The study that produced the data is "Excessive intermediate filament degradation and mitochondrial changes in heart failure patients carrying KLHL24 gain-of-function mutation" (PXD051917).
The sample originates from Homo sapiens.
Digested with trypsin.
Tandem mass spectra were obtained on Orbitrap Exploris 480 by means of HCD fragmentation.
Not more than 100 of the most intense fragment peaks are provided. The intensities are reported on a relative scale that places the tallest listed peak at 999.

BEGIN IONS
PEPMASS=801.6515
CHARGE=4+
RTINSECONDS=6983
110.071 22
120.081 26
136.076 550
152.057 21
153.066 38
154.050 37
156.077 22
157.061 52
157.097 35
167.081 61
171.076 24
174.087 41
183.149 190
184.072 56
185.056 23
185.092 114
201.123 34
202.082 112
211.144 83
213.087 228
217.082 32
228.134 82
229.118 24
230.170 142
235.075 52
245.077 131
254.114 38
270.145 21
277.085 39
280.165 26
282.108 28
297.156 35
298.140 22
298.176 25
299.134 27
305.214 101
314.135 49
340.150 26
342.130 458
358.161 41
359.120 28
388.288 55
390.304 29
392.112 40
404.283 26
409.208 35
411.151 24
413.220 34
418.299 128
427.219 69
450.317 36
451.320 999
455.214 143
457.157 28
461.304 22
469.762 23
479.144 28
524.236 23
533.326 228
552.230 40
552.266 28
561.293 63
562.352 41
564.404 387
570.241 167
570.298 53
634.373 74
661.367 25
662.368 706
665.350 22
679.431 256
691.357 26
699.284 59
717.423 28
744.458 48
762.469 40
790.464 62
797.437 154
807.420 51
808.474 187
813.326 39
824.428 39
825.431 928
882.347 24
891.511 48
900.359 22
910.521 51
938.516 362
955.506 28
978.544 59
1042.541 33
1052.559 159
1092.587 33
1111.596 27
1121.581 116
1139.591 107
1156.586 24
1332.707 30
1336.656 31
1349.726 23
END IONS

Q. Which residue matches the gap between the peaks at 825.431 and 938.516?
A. Peak-to-peak difference 113.085; matches leucine or isoleucine (L/I), residue mass 113.084.

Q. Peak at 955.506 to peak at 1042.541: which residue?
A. Gap: 87.035 | Match: serine (S) | Residue mass: 87.032

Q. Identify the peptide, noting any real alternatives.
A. (tmtpro)-LDEYLNSPLPDEIDENSM(ox)EDIK(tmtpro) [99%]

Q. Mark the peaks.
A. 451.320 y1, 564.404 y2, 679.431 y3, 808.474 y4, 955.506 y5, 1042.541 y6, 1156.586 y7, 418.299 b1, 533.326 b2, 662.368 b3, 825.431 b4, 938.516 b5, 1052.559 b6, 1139.591 b7, 1349.726 b9, 790.464 y4-H2O, 891.511 y5-CH4SO, 978.544 y6-CH4SO, 1092.587 y7-CH4SO, 1336.656 y9-CH4SO, 807.420 b4-H2O, 1121.581 b7-H2O, 1332.707 b9-NH3, 390.304 a1, 634.373 a3, 797.437 a4, 910.521 a5, 1111.596 a7, 157.097 internal SP-CO, 167.081 internal SP-H2O, 174.087 internal NS-CO, 183.149 internal PL-CO, 184.072 internal NS-H2O, 185.092 internal SP, 201.123 internal ID-CO, 202.082 internal NS, 211.144 internal PL, 213.087 internal PD, 217.082 internal DE-CO, 228.134 internal LN, 229.118 internal ID, 235.075 internal SM(ox), 245.077 internal DE, 277.085 internal M(ox)E, 280.165 internal SPL-H2O, 298.176 internal SPL, 299.134 internal NSP, 340.150 internal DEI-H2O, 342.130 internal PDE, 358.161 internal DEI, 359.120 internal DEN, 392.112 internal M(ox)ED, 455.214 internal LPDE, 479.144 internal SM(ox)ED, 552.266 internal PLPDE, 570.241 internal PDEID, 665.350 internal PLPDEI, 699.284 internal PDEIDE, 136.076 imm. Y, 305.214 cleaved tag

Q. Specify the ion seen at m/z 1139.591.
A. m/z 1139.591 corresponds to b7, i.e. the first 7 residues (LDEYLNS), charge 1+.

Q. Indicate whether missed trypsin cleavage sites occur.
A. No missed sites.